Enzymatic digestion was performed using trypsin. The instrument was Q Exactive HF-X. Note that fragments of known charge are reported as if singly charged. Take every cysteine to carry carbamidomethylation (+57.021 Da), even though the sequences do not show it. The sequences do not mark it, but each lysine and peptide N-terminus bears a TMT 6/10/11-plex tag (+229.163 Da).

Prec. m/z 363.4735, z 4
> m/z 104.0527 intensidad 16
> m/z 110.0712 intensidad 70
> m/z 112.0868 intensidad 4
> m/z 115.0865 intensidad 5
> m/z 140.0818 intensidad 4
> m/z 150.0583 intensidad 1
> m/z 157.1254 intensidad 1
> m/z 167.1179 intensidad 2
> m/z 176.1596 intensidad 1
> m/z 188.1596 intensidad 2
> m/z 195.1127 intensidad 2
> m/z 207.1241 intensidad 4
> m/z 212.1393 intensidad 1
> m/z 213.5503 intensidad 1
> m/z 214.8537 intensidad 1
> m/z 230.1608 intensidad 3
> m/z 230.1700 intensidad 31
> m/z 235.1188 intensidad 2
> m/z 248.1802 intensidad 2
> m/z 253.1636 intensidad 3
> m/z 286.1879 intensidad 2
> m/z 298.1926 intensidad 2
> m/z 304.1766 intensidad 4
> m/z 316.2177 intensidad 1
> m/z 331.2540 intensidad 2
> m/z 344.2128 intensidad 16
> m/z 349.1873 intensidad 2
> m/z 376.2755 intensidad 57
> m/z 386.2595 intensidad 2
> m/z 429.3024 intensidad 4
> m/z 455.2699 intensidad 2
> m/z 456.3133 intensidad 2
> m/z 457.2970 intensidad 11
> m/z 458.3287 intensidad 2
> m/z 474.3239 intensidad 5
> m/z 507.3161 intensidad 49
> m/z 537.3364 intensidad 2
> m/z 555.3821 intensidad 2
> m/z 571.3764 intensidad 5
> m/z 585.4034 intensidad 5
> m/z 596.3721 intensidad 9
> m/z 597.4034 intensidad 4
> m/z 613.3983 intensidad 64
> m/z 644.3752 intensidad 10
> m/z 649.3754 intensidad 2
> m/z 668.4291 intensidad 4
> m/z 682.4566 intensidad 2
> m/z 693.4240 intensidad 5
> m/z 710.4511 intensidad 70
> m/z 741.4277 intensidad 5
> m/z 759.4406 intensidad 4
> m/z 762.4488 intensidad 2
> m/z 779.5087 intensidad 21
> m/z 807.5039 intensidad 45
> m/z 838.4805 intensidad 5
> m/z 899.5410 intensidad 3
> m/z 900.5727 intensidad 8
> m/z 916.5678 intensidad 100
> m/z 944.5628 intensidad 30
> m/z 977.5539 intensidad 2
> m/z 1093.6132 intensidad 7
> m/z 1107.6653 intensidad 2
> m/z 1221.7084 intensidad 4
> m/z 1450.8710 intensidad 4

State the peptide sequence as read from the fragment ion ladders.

Neutral mass 1449.865 Da (precursor m/z 363.4735, 4+).

Here is the y series, read from the C-terminus and starting from water plus a proton (19.018):
y1 376.2755: +357.2577 = K(+229.16)
y2 507.3161: +131.0406 = M
y3 644.3752: +137.0591 = H
y4 741.4277: +97.0525 = P
y5 838.4805: +97.0528 = P
y7 1107.6653: +269.1848 = maybe L/I + R; order not shown
Step from the final y ion to the whole peptide (MH+): 343.21 = N with the terminal +229.16

From a start of one proton (1.007), the b ions read from the N-terminal end:
b1 344.2128: +343.2055 = N with the terminal +229.16
b2 457.2970: +113.0842 = L/I
b3 613.3983: +156.1013 = R
b4 710.4511: +97.0528 = P
b5 807.5039: +97.0528 = P
b6 944.5628: +137.0589 = H
From the last b ion up to MH+ less water: 488.30 = maybe K(+229.16) + M; order not shown

The peptide NIRPPHMK is the match, with a theoretical mass of 1449.864 Da. The steps do not tell L from I, so the letters chosen there are not shown by the ladders.

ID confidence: very strong, 99%
Ions assigned: a6 916.57; b4 710.45; Imm-H 110.07; b3 613.40; y1 376.28; y2 507.32; b5 807.50; whole tag 230.17; b6 944.56; a5 779.51; Imm-M 104.05; b1 344.21; b2 457.30; y3 644.38; b3-17 596.37; y4 741.43; y5 838.48; a3 585.40; b4-17 693.42; Imm-R-17 112.09; a2 429.30; PH-28 internal 207.12; precursor 1450.87; PP internal 195.11; PP-28 internal 167.12; PH internal 235.12; y6-17 977.55; a4 682.46; y7 1107.67; a1 316.22